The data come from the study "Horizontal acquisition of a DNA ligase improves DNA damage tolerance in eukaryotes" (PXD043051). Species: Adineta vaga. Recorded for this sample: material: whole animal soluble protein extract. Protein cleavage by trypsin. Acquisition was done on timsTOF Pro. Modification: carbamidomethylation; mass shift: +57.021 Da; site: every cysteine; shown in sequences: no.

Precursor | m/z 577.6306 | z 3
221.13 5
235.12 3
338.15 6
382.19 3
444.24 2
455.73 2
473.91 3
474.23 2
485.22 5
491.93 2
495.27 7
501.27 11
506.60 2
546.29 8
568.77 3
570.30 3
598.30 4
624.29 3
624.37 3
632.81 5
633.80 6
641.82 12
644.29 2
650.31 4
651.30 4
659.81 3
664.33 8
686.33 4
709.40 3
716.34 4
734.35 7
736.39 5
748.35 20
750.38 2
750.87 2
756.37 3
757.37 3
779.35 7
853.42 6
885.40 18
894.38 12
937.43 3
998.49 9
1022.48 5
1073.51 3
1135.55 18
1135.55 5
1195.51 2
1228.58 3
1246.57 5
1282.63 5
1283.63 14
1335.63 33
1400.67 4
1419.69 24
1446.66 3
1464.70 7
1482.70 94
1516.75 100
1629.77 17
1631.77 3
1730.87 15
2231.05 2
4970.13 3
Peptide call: TLPHFIKDDYGPEAK
Probability: 0.99
Mods: none
Calculated mass: 1729.8675 Da
Error: +1.4 ppm
Explained intensity: 38%
Bond coverage: 11 of 14
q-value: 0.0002
Measured neutral mass: 1729.870 Da
Order taken from the database: T1-L2, P12-E13, A14-K15
What each peak is:
* 382.19 = int PHF
* 444.24 = y4
* 495.27 = int LPHF
* 501.27 = y5
* 632.81 = y11-H2O++
* 641.82 = y11++
* 664.33 = y6
* 709.40 = b6
* 757.37 = b13++
* 779.35 = y7
* 894.38 = y8
* 1022.48 = y9
* 1135.55 = y10
* 1282.63 = y11
* 1419.69 = y12
* 1516.75 = y13
* 1730.87 = prec
Probable second peptide in the scan: TFFAEHLHSDEEIR (3+), giving y4 546.29, y6 748.35, y7 885.40, y8 998.49, y9 1135.55, y11 1335.63, y12 1482.70, y13 1629.77